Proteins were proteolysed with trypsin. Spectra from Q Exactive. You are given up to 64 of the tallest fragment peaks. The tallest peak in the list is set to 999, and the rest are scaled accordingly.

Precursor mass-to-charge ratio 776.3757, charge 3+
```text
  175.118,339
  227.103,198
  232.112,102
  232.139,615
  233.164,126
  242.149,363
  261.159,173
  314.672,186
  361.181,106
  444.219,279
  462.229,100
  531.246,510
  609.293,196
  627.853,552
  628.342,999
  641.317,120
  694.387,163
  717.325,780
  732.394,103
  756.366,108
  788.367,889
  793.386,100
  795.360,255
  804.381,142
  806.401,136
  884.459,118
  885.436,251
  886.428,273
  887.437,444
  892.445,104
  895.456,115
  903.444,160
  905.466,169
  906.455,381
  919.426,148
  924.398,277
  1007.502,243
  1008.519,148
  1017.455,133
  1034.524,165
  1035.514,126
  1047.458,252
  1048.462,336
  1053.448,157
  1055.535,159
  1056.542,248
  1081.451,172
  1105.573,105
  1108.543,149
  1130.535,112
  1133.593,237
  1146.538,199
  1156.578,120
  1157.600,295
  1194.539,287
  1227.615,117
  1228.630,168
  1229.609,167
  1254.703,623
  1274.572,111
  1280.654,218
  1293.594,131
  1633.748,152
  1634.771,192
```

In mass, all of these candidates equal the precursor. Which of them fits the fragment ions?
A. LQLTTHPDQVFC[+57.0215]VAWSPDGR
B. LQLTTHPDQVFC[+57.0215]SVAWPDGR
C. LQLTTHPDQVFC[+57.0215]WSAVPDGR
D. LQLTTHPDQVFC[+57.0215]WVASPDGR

A

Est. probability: 99%
Labelled peaks: 788.367 y7, 717.325 y6, 232.139 y2, 531.246 y5, 887.437 y8, 906.455 b8, 242.149 b2, 175.118 y1, 1194.539 y10, 444.219 y4, 1047.458 y9, 1133.593 b10, 1280.654 b11, 1034.524 b9, 694.387 b6, 1633.748 y14, 1293.594 y11